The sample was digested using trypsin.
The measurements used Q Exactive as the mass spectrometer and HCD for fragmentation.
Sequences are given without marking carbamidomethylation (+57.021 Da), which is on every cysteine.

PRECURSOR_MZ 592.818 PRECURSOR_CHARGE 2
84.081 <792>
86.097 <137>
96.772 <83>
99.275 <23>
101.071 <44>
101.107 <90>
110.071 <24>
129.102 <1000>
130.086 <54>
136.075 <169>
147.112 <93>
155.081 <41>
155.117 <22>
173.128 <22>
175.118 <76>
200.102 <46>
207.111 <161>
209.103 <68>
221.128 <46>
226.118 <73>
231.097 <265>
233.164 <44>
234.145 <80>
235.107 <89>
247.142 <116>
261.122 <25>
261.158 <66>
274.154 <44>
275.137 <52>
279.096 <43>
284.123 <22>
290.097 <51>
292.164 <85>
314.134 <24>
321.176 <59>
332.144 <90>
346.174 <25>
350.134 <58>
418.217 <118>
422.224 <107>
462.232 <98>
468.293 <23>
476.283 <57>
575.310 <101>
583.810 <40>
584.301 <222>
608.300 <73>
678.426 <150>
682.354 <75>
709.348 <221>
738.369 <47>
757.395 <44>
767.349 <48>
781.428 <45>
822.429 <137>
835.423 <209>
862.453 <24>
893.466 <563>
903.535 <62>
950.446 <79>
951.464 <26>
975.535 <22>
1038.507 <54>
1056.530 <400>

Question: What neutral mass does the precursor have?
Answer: Applying (m/z − 1.00728) × 2 yields 1183.621 Da.

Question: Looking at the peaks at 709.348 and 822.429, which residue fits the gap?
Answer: Between the peaks lies a gap of 113.081, matching leucine or isoleucine (L/I), for which the residue mass is 113.084.

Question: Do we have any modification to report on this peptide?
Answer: None.

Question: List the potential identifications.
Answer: KYAITWTSSK
Confidence: very high, 99%
Lower-ranked matches: nothing close

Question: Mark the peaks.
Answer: 129.102: y1-H2O | 84.081: K-NH3 immonium | 893.466: y8 | 1056.530: y9 | 584.301: precursor-NH3^2 | 709.348: y6 | 136.075: Y immonium | 822.429: y7 | 86.097: L/I immonium | 422.224: y4 | 147.112: y1 | 101.107: a1 | 292.164: b2 | 234.145: y2 | 608.300: y5 | 321.176: y3 | 476.283: b4 | 130.086: y1-NH3 | 275.137: b2-NH3 | 274.154: b2-H2O | 583.810: precursor-H2O^2 | 346.174: b3-NH3

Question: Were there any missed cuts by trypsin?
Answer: missed=1; after K1.

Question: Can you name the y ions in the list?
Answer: y1, y2, y3, y4, y5, y6, y7, y8 and y9.